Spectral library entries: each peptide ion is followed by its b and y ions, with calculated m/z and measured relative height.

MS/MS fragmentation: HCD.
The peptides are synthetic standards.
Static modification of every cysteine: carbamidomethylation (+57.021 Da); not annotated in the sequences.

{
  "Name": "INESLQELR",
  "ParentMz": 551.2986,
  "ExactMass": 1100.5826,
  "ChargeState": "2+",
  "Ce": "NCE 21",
  "mass": [874.463,228.134,745.420,545.304,988.506,494.757,357.177,658.388,417.246,175.119,288.203,444.209,557.293,685.352,814.394,437.735,927.478],
  "rel": [1000,730,650,500,380,360,340,300,220,150,150,120,90,50,50,40,40],
  "ann": ["y7","b2","y6","y4","y8","y8²⁺","b3","y5","y3","y1","y2","b4","b5","b6","b7","y7²⁺","b8"]
}

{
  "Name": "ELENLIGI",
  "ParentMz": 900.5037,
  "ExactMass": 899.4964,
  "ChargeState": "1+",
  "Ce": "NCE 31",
  "mass": [599.304,486.219,243.134,372.177,302.207],
  "rel": [1000,550,320,180,60],
  "ann": ["b5","b4","b2","b3","y3"]
}

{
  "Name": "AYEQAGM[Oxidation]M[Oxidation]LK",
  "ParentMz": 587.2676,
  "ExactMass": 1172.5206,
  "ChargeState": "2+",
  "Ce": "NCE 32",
  "mass": [235.108,682.326,611.289,939.427,810.385,364.150,147.113,407.232,260.197,341.667,492.209,554.268,563.246,405.696,306.148,551.749,470.217],
  "rel": [1000,940,830,510,380,210,200,160,90,80,80,60,60,50,40,40,20],
  "ann": ["b2","y6","y5","y8","y7","b3","y1","y3","y2","y6²⁺","b4","y4","b5","y7²⁺","y5²⁺","y9²⁺","y8²⁺"]
}

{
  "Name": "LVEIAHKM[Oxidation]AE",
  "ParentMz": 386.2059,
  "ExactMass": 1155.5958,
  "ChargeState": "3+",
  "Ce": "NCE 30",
  "mass": [702.324,522.263,631.287,472.729,494.228,408.208,351.666,148.060,815.408,213.160,316.147,219.098,342.202,366.133,944.451],
  "rel": [1000,833,722,681,625,597,542,514,458,403,375,347,333,153,111],
  "ann": ["y6","y9²⁺","y5","y8²⁺","y4","y7²⁺","y6²⁺","y1","y7","b2","y5²⁺","y2","b3","y3","y8"]
}

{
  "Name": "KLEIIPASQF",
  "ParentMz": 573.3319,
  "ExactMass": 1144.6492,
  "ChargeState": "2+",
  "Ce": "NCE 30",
  "mass": [597.397,549.267,166.086,765.487,484.313,852.519,347.729,980.578,294.145,381.177,371.229,662.351,242.186,904.477,383.247,426.763,694.450],
  "rel": [1000,530,520,330,220,180,170,140,100,90,80,70,50,50,40,40,40],
  "ann": ["b5","y5","y1","b7","b4","b8","b6²⁺","b9","y2","y3","b3","y6","b2","y8","b7²⁺","b8²⁺","b6"]
}